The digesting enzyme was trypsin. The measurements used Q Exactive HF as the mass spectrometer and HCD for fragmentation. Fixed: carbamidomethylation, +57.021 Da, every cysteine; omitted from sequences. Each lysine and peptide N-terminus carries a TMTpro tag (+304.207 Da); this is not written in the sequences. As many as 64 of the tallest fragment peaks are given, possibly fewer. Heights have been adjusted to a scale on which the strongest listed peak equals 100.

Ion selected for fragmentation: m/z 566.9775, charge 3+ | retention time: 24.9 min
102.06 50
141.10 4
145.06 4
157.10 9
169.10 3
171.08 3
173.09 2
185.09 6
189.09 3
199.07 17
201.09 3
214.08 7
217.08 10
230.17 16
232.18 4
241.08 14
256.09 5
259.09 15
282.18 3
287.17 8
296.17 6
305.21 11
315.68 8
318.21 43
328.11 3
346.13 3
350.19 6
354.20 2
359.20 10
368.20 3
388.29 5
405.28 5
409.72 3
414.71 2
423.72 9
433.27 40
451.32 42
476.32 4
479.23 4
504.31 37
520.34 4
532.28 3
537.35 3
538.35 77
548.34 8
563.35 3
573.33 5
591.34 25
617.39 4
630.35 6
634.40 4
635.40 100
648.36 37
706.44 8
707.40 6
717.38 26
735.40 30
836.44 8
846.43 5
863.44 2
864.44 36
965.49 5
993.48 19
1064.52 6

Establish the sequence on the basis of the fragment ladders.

With a charge of 3+, the precursor at m/z 566.9775 amounts to 1697.911 Da as a neutral molecule.

In the y series, reading runs from the C-terminus and begins at water plus a proton (19.018):
y1 451.32: +432.30 = K(+304.21)
y2 538.35: +87.03 = S
y3 635.40: +97.05 = P
y4 706.44: +71.04 = A
The whole peptide (MH+) lies 992.48 above the last y ion, matching a gap (residues unknown)

b ions read from the N-terminal end; the starting point is a proton (1.007):
b1 433.27: +432.26 = Q with the terminal +304.21
b2 504.31: +71.04 = A
b3 591.34: +87.03 = S
b4 648.36: +57.02 = G
b5 735.40: +87.04 = S
b6 864.44: +129.04 = E
b7 993.48: +129.04 = E
b8 1064.52: +71.04 = A
What is left from the last b ion to MH+ less water: 616.39 = a gap (residues unknown)

Assigned peptide QASGSEEAPSK, theoretical mass 1697.908 Da.

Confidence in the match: near certain, 99%
Fragment annotation: 635.40 -> y3; 538.35 -> y2; 102.06 -> immonium E; 318.21 -> y3(2+); 451.32 -> y1; 433.27 -> b1; 648.36 -> b4; 504.31 -> b2; 864.44 -> b6; 735.40 -> b5; 717.38 -> b5-18; 591.34 -> b3; 993.48 -> b7; 199.07 -> internal SE-18; 259.09 -> internal EE; 241.08 -> internal EE-18; 305.21 -> cleaved tag; 217.08 -> internal SE; 157.10 -> internal PS-28; 836.44 -> a6; 706.44 -> y4; 630.35 -> b4-18; 185.09 -> internal PS; 1064.52 -> b8; 405.28 -> a1; 573.33 -> b3-18; 965.49 -> a7; 846.43 -> b6-18; 141.10 -> internal AP-28; 520.34 -> y2-18; 617.39 -> y3-18; 145.06 -> internal SG; 476.32 -> a2; 328.11 -> internal SEE-18; 346.13 -> internal SEE; 189.09 -> internal SE-28; 563.35 -> a3; 201.09 -> internal EA; 169.10 -> internal AP; 173.09 -> internal EA-28